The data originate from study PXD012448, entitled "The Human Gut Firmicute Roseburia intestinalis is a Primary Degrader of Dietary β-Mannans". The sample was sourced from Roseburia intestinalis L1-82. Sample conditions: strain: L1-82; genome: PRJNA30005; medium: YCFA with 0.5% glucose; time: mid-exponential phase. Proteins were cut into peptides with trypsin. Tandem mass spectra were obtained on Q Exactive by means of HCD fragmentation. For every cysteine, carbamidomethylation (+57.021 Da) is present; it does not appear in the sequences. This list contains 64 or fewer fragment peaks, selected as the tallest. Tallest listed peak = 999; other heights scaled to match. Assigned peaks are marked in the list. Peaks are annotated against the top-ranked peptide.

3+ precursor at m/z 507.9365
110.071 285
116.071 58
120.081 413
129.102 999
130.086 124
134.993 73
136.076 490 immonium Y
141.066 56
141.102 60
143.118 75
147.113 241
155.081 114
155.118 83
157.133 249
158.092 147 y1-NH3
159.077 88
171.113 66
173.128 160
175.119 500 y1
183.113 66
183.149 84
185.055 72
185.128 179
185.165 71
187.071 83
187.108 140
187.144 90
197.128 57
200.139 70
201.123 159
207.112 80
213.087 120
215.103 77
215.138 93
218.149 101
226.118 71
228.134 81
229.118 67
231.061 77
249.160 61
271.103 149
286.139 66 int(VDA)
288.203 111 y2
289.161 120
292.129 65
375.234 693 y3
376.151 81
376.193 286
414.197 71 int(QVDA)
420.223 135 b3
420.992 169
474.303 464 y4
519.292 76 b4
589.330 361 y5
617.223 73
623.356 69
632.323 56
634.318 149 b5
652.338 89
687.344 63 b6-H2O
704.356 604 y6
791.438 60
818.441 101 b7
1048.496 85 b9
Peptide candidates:
1. KYQVDALDDVSIR | near certain
Precursor error: +2.8 ppm
Explained intensity: 40%
Bonds covered: 9 of 12
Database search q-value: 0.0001
Precursor neutral mass: 1520.788 Da
Order not fixed by the main ion series: K1-Q3, A6-L7